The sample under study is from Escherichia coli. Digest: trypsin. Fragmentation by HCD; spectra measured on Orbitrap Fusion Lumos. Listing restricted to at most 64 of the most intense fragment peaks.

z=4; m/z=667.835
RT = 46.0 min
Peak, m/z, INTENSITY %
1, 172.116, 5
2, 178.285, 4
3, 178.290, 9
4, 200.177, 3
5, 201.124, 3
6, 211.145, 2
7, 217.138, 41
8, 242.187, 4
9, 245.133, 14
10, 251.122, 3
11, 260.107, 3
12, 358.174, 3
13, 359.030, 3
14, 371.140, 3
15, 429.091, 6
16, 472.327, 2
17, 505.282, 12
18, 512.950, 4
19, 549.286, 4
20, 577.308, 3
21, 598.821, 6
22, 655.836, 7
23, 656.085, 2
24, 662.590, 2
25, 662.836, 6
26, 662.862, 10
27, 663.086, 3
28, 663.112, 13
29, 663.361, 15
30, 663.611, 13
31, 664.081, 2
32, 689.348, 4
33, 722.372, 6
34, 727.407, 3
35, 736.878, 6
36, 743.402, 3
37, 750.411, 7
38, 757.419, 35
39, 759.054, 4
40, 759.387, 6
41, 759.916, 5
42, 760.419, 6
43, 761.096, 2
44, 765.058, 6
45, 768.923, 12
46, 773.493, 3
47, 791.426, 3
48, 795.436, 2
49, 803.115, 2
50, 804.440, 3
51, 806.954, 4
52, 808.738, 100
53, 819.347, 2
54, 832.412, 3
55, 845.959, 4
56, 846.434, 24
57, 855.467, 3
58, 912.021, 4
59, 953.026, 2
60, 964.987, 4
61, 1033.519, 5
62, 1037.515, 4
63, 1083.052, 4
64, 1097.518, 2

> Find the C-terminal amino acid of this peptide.
Lysine, written K.

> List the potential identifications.
MIMQVHDELVFEVHKDDVDAVAK (prob. 99%)

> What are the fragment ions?
y2-NH3 201.124, a2 217.138, b2 245.133, internal-MQ 260.107, y10(2+) 549.286, y11(2+) 598.821, y18(3+) 689.348, y19(3+) 722.372, y13(2+) 736.878, y20(3+) 765.058, y21(3+) 808.738, y8 832.412, y22(3+) 846.434, y17(2+) 964.987, y18(2+) 1033.519, y19(2+) 1083.052, b9 1097.518

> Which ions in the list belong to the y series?
y8, y10, y11, y13, y17, y18, y19, y20, y21 and y22.

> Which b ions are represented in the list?
b2 and b9.